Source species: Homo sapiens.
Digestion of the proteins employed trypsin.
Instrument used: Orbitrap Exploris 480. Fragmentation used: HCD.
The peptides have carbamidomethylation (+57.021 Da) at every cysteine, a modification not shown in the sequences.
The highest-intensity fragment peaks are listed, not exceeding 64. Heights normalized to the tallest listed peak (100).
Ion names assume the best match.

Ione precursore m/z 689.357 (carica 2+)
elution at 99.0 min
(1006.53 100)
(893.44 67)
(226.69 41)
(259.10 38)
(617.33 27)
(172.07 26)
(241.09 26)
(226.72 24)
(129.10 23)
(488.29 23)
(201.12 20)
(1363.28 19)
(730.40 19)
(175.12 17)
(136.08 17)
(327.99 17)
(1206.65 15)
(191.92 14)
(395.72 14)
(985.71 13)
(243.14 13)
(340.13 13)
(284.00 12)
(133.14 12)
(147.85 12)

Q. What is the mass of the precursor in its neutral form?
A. 1376.699 Da, calculated as (m/z − 1.00728) × 2.

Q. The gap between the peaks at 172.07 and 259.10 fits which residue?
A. It works out to 87.03, which fits serine (S) (residue mass 87.03).

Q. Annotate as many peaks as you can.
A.
175.12: y1
488.29: y4
617.33: y5
730.40: y6
893.44: y7
1006.53: y8
1206.65: y10
172.07: b2
259.10: b3
241.09: b3-H2O
201.12: int(SI)

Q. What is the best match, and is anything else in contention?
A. GNSIIM(diox)LEALER (90%)

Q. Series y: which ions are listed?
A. y1, y4, y5, y6, y7, y8 and y10.

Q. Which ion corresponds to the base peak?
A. For m/z 1006.53, the assignment is y8: the last 8 residues (IMLEALER), charge 1+.